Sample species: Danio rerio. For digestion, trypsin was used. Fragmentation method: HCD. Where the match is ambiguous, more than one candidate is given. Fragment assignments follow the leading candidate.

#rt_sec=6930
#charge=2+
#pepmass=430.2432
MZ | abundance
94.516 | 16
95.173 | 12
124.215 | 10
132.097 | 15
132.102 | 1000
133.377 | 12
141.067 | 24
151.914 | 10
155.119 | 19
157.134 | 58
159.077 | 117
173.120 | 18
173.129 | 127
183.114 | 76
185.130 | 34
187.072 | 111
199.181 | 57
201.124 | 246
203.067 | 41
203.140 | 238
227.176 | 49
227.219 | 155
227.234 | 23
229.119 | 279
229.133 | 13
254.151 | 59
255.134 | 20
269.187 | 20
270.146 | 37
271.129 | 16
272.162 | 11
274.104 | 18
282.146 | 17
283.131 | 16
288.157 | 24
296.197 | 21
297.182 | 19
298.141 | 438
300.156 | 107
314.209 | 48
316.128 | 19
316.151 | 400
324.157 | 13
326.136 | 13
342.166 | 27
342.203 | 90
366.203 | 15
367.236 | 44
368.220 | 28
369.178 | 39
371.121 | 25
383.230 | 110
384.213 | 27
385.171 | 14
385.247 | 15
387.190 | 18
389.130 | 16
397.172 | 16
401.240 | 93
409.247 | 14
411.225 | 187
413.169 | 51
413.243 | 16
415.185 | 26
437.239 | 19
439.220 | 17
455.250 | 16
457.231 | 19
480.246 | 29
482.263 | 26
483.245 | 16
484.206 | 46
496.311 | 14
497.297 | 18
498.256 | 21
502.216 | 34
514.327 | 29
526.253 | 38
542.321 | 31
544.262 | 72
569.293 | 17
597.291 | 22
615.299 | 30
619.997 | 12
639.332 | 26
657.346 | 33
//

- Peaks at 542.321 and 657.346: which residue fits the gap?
  Observed 115.025, residue mass 115.027, matched to aspartate (D).

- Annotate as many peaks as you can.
  y1 132.102; y2 203.140; b2 229.119; b3 316.151; b5 542.321; b6 657.346; y2-H2O 185.130; y3-H2O 300.156; y4-H2O 413.243; b3-H2O 298.141; b4-H2O 411.225; b6-H2O 639.332; a2 201.124; a3 288.157; a5 514.327; DA-CO internal 159.077; DA internal 187.072; LL-CO internal 199.181; DS internal 203.067; LL internal 227.176; SLL-H2O internal 296.197; SLL internal 314.209; LLD internal 342.203

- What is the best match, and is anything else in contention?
  IDSLLDAL (good)

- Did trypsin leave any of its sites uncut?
  Missed cleavages: none.

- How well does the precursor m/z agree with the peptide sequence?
  Since the calculated m/z is 430.2422, the error works out to +2.3 ppm.